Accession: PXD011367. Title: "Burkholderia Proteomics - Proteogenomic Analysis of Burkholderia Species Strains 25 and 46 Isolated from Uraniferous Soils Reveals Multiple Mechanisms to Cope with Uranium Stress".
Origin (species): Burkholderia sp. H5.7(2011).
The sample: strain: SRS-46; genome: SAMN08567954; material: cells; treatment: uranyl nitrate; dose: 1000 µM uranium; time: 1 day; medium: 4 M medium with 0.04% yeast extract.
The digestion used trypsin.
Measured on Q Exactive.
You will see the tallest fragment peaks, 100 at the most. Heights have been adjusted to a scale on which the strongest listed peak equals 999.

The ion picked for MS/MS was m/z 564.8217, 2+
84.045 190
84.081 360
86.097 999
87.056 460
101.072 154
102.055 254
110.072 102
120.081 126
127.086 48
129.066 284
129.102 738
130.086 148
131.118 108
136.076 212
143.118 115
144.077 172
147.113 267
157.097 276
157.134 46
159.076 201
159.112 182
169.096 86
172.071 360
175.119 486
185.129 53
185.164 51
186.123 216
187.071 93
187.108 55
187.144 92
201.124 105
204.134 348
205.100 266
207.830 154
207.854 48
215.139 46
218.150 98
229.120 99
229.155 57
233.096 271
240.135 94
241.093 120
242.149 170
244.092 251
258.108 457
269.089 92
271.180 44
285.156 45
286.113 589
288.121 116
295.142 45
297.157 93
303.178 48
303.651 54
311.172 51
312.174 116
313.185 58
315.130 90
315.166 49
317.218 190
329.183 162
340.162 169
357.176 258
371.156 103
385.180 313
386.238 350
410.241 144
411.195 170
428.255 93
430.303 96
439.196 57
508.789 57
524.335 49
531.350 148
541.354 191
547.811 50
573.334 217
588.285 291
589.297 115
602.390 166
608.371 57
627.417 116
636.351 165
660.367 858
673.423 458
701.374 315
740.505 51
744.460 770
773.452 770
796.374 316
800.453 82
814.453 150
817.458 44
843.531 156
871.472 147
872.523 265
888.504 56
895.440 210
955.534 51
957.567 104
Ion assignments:
84.081 K-NH3 immonium
86.097 L/I immonium
87.056 a1
129.102 y1-H2O
130.086 y1-NH3
144.077 a2
147.113 y1
172.071 b2
186.123 y2-H2O
187.108 y2-NH3
204.134 y2
242.149 internal-VAA
269.089 b3-NH3
285.156 internal-NVA
286.113 b3
313.185 internal-VAAA
315.166 internal-AAAT
317.218 y3
385.180 b4
430.303 y4
439.196 b5-NH3
531.350 y5
602.390 y6
673.423 y7
744.460 y8
843.531 y9
957.567 y10
Top candidate: [Carbamidomethyl]-GGNVAAATLIGK 70%; other 30%
Precursor neutral mass: 1127.629 Da